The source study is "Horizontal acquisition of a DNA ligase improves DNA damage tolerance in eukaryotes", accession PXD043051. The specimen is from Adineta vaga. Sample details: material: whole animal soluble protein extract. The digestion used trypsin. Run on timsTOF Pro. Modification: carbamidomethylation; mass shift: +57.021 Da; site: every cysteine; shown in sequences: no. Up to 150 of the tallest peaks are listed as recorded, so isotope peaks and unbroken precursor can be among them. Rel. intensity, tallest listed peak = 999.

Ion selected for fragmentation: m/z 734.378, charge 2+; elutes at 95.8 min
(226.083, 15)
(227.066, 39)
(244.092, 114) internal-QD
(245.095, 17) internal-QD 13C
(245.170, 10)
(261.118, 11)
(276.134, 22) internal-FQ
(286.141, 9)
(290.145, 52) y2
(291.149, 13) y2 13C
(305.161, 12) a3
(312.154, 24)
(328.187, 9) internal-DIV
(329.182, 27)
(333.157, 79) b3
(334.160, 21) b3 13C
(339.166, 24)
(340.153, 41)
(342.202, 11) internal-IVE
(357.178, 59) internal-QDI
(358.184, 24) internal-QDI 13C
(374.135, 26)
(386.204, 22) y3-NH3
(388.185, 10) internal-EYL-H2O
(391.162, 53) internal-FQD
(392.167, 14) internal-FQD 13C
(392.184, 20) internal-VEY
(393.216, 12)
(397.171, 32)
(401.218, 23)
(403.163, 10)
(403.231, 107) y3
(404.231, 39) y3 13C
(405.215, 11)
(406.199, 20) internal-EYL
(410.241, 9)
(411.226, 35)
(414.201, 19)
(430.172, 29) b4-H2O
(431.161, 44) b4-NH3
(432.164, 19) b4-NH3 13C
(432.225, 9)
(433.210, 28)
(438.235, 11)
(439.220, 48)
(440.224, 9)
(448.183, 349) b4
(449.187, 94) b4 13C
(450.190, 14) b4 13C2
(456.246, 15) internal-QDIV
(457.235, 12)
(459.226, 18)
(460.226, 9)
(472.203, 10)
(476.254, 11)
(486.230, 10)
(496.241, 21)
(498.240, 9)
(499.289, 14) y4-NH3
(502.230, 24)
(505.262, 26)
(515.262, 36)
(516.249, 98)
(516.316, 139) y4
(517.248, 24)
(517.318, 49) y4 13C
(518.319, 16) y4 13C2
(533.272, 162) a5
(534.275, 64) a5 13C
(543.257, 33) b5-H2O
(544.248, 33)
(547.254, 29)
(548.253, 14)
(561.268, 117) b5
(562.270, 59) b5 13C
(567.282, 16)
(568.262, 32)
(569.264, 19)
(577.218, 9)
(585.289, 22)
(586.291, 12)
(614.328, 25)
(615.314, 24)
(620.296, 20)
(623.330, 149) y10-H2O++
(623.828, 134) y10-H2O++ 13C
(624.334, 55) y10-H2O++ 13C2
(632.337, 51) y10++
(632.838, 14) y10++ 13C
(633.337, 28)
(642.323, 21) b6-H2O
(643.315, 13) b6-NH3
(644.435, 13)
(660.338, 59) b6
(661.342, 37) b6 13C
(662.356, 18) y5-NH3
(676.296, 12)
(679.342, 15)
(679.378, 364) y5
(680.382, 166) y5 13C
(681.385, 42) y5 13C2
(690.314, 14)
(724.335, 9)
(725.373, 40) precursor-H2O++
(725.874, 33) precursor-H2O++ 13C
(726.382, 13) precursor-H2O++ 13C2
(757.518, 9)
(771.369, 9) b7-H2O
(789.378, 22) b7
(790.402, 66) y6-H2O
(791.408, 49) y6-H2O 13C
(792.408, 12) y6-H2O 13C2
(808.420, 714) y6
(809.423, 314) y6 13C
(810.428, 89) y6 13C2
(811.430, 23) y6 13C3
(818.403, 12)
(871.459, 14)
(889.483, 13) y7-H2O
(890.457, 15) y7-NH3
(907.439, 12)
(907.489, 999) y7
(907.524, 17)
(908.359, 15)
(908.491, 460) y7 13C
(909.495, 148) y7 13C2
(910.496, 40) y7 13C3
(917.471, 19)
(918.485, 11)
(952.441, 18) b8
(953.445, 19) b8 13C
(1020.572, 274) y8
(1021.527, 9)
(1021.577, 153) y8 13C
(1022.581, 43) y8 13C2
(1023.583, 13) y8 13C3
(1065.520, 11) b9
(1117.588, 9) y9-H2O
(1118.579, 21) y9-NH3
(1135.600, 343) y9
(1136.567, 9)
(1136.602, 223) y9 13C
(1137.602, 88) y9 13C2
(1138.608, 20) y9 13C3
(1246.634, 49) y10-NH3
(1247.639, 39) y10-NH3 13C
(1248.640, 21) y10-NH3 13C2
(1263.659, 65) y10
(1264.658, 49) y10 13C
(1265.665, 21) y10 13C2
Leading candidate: GFQDIVEYLIDR
Match confidence: firm, 99%
Mods: none
Elemental formula: C67H102N16O21
Theoretical neutral mass: 1466.7405 Da
Explained intensity: 86%
Neutral mass: 1466.741 Da
Order not shown by the fragments: G1-F2, D11-R12